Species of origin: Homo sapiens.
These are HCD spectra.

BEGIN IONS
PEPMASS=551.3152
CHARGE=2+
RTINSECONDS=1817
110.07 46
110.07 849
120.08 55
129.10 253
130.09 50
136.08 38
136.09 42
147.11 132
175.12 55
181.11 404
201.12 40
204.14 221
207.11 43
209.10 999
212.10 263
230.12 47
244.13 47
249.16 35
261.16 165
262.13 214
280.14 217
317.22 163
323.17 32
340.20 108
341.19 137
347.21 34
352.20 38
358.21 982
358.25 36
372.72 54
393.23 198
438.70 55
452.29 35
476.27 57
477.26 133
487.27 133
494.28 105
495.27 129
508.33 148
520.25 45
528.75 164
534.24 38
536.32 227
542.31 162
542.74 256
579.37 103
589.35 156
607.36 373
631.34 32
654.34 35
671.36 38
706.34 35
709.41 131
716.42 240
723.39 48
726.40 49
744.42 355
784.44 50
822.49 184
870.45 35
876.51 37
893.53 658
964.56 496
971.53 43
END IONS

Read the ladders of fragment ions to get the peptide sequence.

Since the precursor at m/z 551.3152 has charge 2+, its neutral mass is 1100.616 Da.

y ladder, starting at 19.018 for water plus a proton, read from the C-terminus:
y1 147.11: +128.09 = K
y2 261.16: +114.05 = N
y3 358.21: +97.05 = P
y4 495.27: +137.06 = H
y6 709.41: +214.14 = a gap that could be L/I + T
y7 822.49: +113.08 = L/I
y8 893.53: +71.04 = A
y9 964.56: +71.03 = A
From the last y ion to the intact peptide (MH+): 137.06 = H

Start at 1.007 (a proton) and follow the b series from the N-terminus:
b2 209.10: +208.09 = a gap that could be A + H
b3 280.14: +71.04 = A
b4 393.23: +113.09 = L/I
b5 494.28: +101.05 = T
b6 607.36: +113.08 = L/I
b7 744.42: +137.06 = H
The gap from the last b ion to the whole peptide (MH+, less water) is 339.19, which corresponds to a stretch of undetermined residues

We match the spectrum to HAAITLHPNK, calculated mass 1100.609 Da. The steps do not tell L from I, so the letters chosen there are not shown by the ladders.

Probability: 99%
Assignments: b2 = 209.10, y3 = 358.21, imm. H = 110.07, y8 = 893.53, y9 = 964.56, a2 = 181.11, b6 = 607.36, b7 = 744.42, int. PN = 212.10, y1-H2O = 129.10, a7 = 716.42, b3 = 280.14, b3-H2O = 262.13, b4 = 393.23, y7 = 822.49, y2 = 261.16, prec-H2O^2+ = 542.31, b6-H2O = 589.35, y3-NH3 = 341.19, y4-H2O = 477.26, y1 = 147.11, y6 = 709.41, y4 = 495.27, y3-H2O = 340.20, b5 = 494.28, b5-H2O = 476.27, b7^2+ = 372.72, y1-NH3 = 130.09, b7-H2O = 726.40, y2-NH3 = 244.13, int. TLH = 352.20, y8-NH3 = 876.51